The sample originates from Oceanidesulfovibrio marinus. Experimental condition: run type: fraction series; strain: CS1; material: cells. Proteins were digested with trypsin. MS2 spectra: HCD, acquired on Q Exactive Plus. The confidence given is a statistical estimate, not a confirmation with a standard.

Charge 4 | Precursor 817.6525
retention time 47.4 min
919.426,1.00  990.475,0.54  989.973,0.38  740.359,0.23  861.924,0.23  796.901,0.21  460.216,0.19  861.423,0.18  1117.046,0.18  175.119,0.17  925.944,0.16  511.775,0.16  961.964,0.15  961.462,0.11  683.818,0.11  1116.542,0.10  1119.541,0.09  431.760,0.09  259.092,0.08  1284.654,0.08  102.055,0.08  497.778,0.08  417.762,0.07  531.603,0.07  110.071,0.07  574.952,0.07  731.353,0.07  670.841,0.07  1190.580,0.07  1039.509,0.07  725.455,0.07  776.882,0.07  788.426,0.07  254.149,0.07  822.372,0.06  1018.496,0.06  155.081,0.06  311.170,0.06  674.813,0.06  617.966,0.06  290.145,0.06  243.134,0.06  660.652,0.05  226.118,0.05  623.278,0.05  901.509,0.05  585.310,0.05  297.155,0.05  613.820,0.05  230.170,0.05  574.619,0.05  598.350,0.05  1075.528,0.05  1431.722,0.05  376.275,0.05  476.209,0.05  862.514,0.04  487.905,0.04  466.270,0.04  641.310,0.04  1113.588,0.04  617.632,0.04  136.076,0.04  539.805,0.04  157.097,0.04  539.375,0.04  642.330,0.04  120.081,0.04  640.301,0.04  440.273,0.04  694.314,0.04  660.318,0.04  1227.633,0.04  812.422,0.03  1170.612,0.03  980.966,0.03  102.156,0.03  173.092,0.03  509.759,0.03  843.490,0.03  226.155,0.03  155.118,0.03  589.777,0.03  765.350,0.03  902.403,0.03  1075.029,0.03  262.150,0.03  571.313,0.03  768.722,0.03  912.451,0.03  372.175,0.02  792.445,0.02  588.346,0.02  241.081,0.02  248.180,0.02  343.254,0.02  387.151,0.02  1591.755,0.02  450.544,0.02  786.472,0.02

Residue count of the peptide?
29 residues in total.

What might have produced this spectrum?
1. (+229.16)-RPDSTTMC(+57.02)TSLLEEAGVATVPGAAFGEDR | secure, 98%

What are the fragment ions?
immonium E = 102.055, immonium F = 120.081, PG internal = 155.081, GV internal = 157.097, AT internal = 173.092, y1 = 175.119, PGA internal = 226.118, whole tag = 230.170, EE-H2O internal = 241.081, LE internal = 243.134, VPG internal = 254.149, EE internal = 259.092, y2 = 290.145, PGAA internal = 297.155, LEE internal = 372.175, EEAG internal = 387.151, y9 2+ = 460.216, y4 = 476.209, b7 2+ = 509.759, b8 2+ = 589.777, b3 = 598.350, y5 = 623.278, b9 2+ = 640.301, b10-H2O 2+ = 674.813, b10 2+ = 683.818, y6 = 694.314, b11-H2O 2+ = 731.353, b11 2+ = 740.359, y7 = 765.350, b12 2+ = 796.901, y8 = 822.372, b13 2+ = 861.423, b13 2+ isotope = 861.924, y9-NH3 = 902.403, y9 = 919.426, b14 2+ = 925.944, b15 2+ = 961.462, b15 2+ isotope = 961.964, b16-H2O 2+ = 980.966, b16 2+ = 989.973, b16 2+ isotope = 990.475, y10 = 1018.496, b17 2+ = 1039.509, b18 2+ = 1075.029, b18 2+ isotope = 1075.528, b19-H2O 2+ = 1116.542, b19-NH3 2+ = 1117.046, y11 = 1119.541, y12 = 1190.580

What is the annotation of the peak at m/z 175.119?
The m/z 175.119 peak is y1, meaning the last residue (R), charge 1+.

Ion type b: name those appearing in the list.
b3, b7, b8, b9, b10, b11, b12, b13, b14, b15, b16, b17 and b18.